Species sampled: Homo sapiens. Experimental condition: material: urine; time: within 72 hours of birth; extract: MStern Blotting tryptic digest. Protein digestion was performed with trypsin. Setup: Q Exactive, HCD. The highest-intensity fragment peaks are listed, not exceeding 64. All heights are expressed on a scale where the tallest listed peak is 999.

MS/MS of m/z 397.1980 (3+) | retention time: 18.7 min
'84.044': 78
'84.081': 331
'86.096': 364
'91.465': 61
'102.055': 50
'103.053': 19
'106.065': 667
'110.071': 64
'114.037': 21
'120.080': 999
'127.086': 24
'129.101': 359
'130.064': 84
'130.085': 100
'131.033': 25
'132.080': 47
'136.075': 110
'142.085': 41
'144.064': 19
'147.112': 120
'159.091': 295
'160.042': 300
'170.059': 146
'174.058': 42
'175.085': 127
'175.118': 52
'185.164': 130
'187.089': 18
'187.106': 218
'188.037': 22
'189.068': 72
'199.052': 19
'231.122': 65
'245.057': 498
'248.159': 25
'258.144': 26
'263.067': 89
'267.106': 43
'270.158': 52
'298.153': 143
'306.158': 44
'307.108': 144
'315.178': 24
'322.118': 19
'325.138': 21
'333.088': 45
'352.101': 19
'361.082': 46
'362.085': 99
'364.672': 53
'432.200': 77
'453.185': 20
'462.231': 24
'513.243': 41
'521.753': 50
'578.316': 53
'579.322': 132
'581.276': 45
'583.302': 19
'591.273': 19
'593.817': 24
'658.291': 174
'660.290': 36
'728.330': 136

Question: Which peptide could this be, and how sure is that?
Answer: FWKHEWEK (prob. 99%)

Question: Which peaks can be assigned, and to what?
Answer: 84.044 immonium E-H2O; 84.081 immonium K-NH3; 102.055 immonium E; 110.071 immonium H; 120.080 immonium F; 129.101 y1-H2O; 130.085 y1-NH3; 147.112 y1; 159.091 immonium W; 258.144 y2-H2O; 306.158 a2; 364.672 y5^2+; 453.185 internal HEW; 462.231 y3; 513.243 y7-NH3^2+; 521.753 y7^2+; 581.276 internal WKHE; 591.273 y4; 728.330 y5

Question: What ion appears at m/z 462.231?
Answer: m/z 462.231 = y3; the last 3 residues (WEK), charge 1+.

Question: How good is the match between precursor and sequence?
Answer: A theoretical m/z of 397.1978 puts the error at +0.5 ppm.

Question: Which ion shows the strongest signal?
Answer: What appears at m/z 120.080 is immonium F, namely the immonium ion of phenylalanine.

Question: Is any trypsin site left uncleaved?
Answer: Yes: after K3 (1 in all).